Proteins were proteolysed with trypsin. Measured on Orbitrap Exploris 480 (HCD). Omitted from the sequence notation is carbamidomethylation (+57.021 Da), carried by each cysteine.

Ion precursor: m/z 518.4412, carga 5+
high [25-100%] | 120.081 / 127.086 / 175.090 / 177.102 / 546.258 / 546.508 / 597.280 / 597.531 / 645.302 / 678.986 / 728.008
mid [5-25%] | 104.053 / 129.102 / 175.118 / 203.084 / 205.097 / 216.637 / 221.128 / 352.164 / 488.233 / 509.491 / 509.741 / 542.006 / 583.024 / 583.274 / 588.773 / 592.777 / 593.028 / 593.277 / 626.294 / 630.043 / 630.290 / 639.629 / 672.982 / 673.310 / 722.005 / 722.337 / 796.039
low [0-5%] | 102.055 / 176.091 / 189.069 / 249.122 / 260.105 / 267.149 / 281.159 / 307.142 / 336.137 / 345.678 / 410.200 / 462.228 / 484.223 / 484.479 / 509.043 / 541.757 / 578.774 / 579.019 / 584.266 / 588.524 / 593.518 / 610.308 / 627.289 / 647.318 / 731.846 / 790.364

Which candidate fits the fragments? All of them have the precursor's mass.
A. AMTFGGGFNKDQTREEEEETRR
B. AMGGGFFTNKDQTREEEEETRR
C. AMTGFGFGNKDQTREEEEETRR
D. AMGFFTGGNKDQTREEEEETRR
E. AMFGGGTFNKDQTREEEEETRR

AMGFFTGGNKDQTREEEEETRR (D). Matched b and y ions per candidate: 9 for A, 10 for B, 10 for C, 14 for D and 10 for E.

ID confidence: high
Interpreted peaks: 102.055 = imm. E, 104.053 = imm. M, 120.081 = imm. F, 175.090 = a2+, 175.118 = y1+, 176.091 = a2+ isotope, 177.102 = internal GF-CO, 189.069 = internal MG, 203.084 = b2+, 205.097 = internal GF, 216.637 = y3++, 221.128 = internal FT-CO, 249.122 = internal FT, 260.105 = b3+, 281.159 = y4++, 336.137 = internal MGF, 345.678 = y5++, 352.164 = internal GFF, 410.200 = y6++, 488.233 = y11+++, 626.294 = y15+++, 645.302 = y16+++, 678.986 = y17+++, 728.008 = y18+++, 731.846 = y11++, 796.039 = y20+++